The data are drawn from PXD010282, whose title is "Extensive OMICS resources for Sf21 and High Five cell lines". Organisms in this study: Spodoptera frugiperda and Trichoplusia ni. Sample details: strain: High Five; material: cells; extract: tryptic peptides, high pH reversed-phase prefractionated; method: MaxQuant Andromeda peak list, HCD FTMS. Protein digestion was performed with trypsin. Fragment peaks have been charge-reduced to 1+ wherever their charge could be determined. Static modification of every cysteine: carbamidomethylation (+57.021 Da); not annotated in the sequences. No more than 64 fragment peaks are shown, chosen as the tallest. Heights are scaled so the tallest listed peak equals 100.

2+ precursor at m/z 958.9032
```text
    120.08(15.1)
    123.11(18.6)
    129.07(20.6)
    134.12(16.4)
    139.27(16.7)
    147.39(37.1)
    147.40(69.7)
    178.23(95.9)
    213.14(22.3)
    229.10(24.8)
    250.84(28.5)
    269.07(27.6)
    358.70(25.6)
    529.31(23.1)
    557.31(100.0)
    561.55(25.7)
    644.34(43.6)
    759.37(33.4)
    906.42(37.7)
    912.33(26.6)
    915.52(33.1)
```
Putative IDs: {"GAEDFNDDFFDSPANQK": "fairly high, 90%"}
Modified residues: none
Chemical formula: C83H113N21O32
Monoisotopic mass: 1915.7861 Da
Intensity explained: 34%
Bonds covered: 5 of 16
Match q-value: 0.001
From protein: Uncharacterized protein LOC113509064 (LOC113509064, A0A7E5V880)
Protein's organism: Trichoplusia ni
Residues whose order the peaks leave open: G1-A2, E3-F9, P13-K17
Peak annotations:
y5	557.31
y6 +S	644.34
y7 +D	759.37
y8 +F	906.42
b2 +GA	129.07
imm F	120.08